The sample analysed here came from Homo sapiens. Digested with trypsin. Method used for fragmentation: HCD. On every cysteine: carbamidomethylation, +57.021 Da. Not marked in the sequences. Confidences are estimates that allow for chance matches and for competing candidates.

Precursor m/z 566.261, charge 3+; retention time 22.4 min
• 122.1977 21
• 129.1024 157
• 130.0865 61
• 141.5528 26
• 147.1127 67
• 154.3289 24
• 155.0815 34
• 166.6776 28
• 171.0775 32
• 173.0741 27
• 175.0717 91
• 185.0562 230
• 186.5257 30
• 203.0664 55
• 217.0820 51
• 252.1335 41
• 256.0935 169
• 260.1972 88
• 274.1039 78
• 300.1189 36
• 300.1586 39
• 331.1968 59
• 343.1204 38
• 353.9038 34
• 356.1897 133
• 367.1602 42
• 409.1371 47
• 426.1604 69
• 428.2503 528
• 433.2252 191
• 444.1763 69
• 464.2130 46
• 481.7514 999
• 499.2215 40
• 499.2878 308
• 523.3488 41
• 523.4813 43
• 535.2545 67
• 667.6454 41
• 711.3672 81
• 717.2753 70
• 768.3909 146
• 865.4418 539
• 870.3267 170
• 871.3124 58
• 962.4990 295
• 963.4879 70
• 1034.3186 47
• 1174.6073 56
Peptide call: DSATSEGSPPGPDAPPSK
Probability correct: 99%
Molecular formula: C70H109N19O30 | Calculated mass: 1695.7588 Da | Explained intensity: 81% | Bond coverage: 10 of 17 | Source protein: Regulator of G-protein signaling 3 (RGS3, P49796) | Residues: 745-762 | Protein's organism: Homo sapiens | Stretches of unproven order: D1-S2, T4-S8, P12-D13, P16-S17
Fragment assignments: y1 = 147.11 | y3 = 331.20 | y4 = 428.25 | y5 = 499.29 | y7 = 711.37 | y7(2+) = 356.19 | y8 = 768.39 | y9 = 865.44 | y9(2+) = 433.23 | y10 = 962.50 | y10(2+) = 481.75 | b2 = 203.07 | b3 = 274.10 | y1-H2O = 129.10 | y1-NH3 = 130.09 | b2-H2O = 185.06 | b3-H2O = 256.09 | b5-H2O = 444.18 | b8-H2O = 717.28 | a2 = 175.07 | int. PG = 155.08 | int. SE = 217.08 | int. PPG = 252.13 | int. PGPD = 367.16 | int. PPGPD = 464.21 | int. PPGPDA = 535.25